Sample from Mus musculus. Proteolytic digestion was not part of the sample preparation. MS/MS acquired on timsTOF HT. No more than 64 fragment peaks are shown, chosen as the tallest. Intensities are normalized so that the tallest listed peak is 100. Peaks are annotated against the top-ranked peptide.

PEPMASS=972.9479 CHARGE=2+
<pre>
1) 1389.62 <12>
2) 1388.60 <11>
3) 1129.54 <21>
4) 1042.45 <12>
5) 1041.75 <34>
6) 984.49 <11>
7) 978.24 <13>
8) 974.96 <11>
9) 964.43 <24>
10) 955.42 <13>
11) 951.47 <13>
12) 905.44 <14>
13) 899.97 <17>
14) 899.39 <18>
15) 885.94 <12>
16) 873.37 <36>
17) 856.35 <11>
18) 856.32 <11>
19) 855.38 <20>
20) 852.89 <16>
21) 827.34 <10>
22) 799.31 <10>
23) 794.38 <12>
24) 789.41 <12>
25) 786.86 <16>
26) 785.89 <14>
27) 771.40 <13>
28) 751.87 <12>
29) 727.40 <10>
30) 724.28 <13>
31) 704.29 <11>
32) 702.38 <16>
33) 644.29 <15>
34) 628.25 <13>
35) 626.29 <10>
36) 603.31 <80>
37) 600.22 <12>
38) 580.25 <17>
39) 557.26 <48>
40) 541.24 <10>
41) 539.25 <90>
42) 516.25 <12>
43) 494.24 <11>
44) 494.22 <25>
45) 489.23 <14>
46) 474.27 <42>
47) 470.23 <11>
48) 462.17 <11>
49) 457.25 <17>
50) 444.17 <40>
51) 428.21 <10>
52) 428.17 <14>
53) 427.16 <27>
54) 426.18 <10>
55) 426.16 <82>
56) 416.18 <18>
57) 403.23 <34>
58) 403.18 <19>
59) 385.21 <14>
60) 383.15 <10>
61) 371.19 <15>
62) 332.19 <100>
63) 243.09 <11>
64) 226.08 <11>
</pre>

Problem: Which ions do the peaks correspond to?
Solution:
y3 332.19
y4 403.23
y5 474.27
y6 603.31
y7 702.38
y8 789.41
y12 1129.54
y15 1388.60
b2 243.09
b4 444.17
b5 557.26
b6 644.29
b9 873.37
y8-H2O 771.40
b4-H2O 426.16
b5-H2O 539.25
b6-H2O 626.29
b8-NH3 799.31
b9-NH3 856.32
a4 416.18
precursor-NH3^2+ 964.43
SLSD internal 403.18
PADSV internal 470.23
y15 M+1 1389.62

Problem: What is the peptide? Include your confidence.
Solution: [Acetyl]-AENSLSDGGPADSVEAAKNA
Conf.: 99%
Could also be: none

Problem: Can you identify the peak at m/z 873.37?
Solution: Ion: b9. m/z: 873.37. Corresponds to the first 9 residues (AENSLSDGG), charge 1+.

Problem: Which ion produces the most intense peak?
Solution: mz=332.19; ion=y3; description=the last 3 residues (KNA), charge 1+